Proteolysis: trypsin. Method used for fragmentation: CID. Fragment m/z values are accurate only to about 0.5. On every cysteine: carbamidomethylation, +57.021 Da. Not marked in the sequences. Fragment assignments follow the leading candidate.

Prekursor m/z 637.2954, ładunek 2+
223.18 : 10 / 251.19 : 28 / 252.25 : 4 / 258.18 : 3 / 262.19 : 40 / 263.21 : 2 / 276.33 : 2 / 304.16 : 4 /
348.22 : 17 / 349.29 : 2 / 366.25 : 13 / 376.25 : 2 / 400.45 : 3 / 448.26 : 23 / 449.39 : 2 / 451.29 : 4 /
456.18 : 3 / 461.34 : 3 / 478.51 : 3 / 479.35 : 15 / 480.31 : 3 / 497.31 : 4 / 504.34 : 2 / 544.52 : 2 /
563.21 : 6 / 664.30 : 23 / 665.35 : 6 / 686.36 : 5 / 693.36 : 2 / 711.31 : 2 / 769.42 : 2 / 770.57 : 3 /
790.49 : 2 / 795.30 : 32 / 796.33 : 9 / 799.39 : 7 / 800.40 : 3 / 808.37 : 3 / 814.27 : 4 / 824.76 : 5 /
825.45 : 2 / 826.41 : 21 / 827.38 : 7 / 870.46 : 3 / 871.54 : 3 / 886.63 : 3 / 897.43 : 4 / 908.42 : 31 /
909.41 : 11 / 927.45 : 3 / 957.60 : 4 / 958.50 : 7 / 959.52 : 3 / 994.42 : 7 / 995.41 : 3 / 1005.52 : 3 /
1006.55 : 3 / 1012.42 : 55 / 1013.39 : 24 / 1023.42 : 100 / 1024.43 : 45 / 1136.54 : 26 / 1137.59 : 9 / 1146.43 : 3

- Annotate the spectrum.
  y2 +SR 262.19
y4 +AD 448.26
y5 +D 563.21
y6 +T 664.30
y7 +M 795.30
y8 +L 908.42
y9 +D 1023.42
y10 +L 1136.54
b2 +HL 251.19
b3 +D 366.25
b4 +L 479.35
b6 +MT 711.31
b7 +D 826.41
b8 +A 897.43
b9 +D 1012.42
y9-H2O 1005.52
b3-H2O 348.22
b4-H2O 461.34
b6-H2O 693.36
b7-H2O 808.37
b9-H2O 994.42
a2 223.18
a4 451.29
y4 13C 449.39
b4 13C 480.31
y6 13C 665.35
y7 13C 796.33
b7 13C 827.38
y8 13C 909.41
b9-H2O 13C 995.41
b9 13C 1013.39
y9 13C 1024.43
y10 13C 1137.59

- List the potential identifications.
  HLDLMTDADSR
How sure: confident, 99%
Also possible: n/a

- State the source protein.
  Lysine--tRNA ligase (lysS, Q6MKP9, Bdellovibrio bacteriovorus), residues 173 to 183.

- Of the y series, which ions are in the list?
  y2, y4, y5, y6, y7, y8, y9 and y10.